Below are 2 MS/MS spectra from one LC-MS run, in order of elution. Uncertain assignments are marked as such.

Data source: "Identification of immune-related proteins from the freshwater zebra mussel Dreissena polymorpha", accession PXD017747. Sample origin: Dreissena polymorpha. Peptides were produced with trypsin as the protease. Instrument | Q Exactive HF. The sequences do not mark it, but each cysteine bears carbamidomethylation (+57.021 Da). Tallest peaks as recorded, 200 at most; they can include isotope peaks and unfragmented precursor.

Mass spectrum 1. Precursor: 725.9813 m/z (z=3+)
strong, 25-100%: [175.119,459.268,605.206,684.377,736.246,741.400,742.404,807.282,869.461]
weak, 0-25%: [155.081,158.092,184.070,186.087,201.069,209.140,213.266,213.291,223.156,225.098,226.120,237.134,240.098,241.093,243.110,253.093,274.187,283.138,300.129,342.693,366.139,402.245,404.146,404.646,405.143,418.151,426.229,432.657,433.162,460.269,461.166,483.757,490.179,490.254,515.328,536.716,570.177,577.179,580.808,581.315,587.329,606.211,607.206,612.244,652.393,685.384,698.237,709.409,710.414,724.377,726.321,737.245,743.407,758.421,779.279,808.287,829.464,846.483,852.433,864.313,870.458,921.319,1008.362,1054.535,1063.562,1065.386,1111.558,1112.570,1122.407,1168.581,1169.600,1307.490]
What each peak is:
| m/z | ion |
|---|---|
| 741.400 | y7+ |
| 605.206 | b6+ |
| 459.268 | y4+ |
| 736.246 | b7+ |
| 684.377 | y6+ |
| 807.282 | b8+ |
| 869.461 | y8+ |
| 175.119 | y1+ |
| 742.404 | y7+ iso1 |
| 921.319 | b10+ |
| 274.187 | y2+ |
| 852.433 | y8-NH3+ |
| 342.693 | y6++ |
| 864.313 | b9+ |
| 402.245 | y3+ |
| 606.211 | b6+ iso1 |
| 186.087 | GQ internal |
| 870.458 | y8+ iso1 |
| 1111.558 | y11+ |
| 1168.581 | y12+ |
| 737.245 | b7+ iso1 |
| 808.287 | b8+ iso1 |
| 1054.535 | y10+ |
| 1307.490 | b15+ |
| 685.384 | y6+ iso1 |
| 1112.570 | y11+ iso1 |
| 587.329 | y5+ |
| 243.110 | GGQ internal |
| 1008.362 | b11+ |
| 155.081 | b2-CH4SO+ |
| 743.407 | y7+ iso2 |
| 1065.386 | b12+ |
| 724.377 | y7-NH3+ |
| 158.092 | y1-NH3+ |
| 226.120 | PQ internal |
| 300.129 | GGGQ internal |
| 1122.407 | b13+ |
| 283.138 | QGP internal |
| 460.269 | y4+ iso1 |
| 201.069 | b2-H2O+ |
| 490.179 | b5+ |
Top candidate: M(+15.99)AMS(-18.01)ADMAGGSGGGQQGPQGQVR [low, 40%] or M(+15.99)AMSAD(-18.01)MAGGSGGGQQGPQGQVR [very low, 35%] or MAM(+15.99)S(-18.01)ADMAGGSGGGQQGPQGQVR [very low, 5%] or something unlisted [very low, 20%]
Organism: Dreissena polymorpha

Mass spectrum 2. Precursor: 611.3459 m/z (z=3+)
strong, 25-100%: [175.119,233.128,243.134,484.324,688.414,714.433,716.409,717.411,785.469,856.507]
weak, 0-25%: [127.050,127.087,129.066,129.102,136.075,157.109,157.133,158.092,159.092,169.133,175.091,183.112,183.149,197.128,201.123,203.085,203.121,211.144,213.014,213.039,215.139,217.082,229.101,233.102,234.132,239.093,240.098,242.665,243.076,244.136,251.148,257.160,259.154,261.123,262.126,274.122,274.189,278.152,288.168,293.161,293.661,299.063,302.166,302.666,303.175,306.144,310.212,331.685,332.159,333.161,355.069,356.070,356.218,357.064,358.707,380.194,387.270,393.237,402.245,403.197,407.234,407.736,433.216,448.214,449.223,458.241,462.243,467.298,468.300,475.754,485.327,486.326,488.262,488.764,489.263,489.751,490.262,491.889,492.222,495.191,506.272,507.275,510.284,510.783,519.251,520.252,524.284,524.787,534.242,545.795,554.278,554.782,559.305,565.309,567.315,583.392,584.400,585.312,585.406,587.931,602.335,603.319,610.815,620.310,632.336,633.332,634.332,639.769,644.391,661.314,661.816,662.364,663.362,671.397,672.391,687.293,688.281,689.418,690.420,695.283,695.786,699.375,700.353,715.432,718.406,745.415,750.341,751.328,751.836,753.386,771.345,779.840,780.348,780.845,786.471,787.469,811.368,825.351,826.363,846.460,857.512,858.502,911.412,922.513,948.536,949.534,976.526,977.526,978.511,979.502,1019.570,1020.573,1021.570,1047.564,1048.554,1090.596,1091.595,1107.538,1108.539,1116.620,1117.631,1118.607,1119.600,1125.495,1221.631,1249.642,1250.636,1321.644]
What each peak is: no ion series assigned
Top candidate: unassigned